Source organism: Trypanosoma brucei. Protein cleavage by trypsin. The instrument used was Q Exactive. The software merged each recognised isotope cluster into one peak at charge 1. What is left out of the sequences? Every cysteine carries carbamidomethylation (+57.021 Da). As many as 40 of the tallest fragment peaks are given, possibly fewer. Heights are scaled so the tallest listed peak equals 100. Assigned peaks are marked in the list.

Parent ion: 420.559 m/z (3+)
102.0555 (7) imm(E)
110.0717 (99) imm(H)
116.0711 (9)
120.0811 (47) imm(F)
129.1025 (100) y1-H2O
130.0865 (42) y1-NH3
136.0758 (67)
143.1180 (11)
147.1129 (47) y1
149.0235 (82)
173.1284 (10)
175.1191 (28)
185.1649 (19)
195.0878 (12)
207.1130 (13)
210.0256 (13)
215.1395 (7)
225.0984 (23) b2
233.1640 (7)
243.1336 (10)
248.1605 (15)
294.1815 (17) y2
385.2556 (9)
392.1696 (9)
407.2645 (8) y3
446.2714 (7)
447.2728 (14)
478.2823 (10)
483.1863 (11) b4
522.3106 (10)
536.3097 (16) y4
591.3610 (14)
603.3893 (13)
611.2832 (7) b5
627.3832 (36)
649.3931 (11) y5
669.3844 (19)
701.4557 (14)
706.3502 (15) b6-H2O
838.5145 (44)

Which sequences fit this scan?
HSEEKLELFK (confidence 99%)

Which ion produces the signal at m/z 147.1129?
The peak at m/z 147.1129 is the ion y1, which here means the last residue (K), charge 1+.

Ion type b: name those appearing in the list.
b2, b4 and b5.

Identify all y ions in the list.
y1, y2, y3, y4 and y5.